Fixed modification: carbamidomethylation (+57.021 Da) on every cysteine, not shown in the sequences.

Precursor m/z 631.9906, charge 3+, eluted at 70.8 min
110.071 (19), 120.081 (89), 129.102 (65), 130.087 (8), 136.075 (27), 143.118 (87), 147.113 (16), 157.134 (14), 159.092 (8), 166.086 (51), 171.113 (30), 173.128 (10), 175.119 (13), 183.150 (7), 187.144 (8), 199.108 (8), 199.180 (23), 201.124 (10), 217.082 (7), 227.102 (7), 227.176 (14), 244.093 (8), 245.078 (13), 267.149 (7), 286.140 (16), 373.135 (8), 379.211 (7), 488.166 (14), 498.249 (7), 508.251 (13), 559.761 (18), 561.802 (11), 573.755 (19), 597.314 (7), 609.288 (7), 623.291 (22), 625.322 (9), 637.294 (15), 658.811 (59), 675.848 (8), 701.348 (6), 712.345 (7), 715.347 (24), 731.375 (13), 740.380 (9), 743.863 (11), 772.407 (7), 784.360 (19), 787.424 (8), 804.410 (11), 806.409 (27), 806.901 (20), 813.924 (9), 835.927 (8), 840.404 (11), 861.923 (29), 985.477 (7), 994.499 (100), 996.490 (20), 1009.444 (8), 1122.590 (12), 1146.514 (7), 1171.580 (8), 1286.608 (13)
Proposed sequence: GLDEQDLKPLFEEFGR with an M+1 precursor (good, 90%)
Formula: C85H129N21O28
Intensity explained: 46%
Measured neutral mass: 1892.950 Da (M+1 peak)
Order taken from the database: G1-L2, E4-Q5, D6-L7, F14-G15
What each peak is:
120.081 → Imm-F
143.118 → a2
171.113 → b2
175.119 → y1
217.082 → internal-DE-CO
244.093 → internal-QD
245.078 → internal-DE
286.140 → b3
373.135 → internal-DEQ
379.211 → y3
488.166 → internal-DEQD
508.251 → y4
561.802 → y9^2+
637.294 → y5
675.848 → y11^2+
731.375 → y12-NH3^2+
784.360 → y6
804.410 → y13^2+
861.923 → y14^2+
994.499 → y8
996.490 → b9
1122.590 → y9

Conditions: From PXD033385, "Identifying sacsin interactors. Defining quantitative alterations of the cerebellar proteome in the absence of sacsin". Species listed for the study: Homo sapiens and Mus musculus. The sample: strain: C57BL/6; material: cerebellum; genotype: Sacs knockout; extract: whole tissue lysate (8 M urea); method: Orbitrap Exploris 480. The digestion used trypsin. Peptides were fragmented with HCD.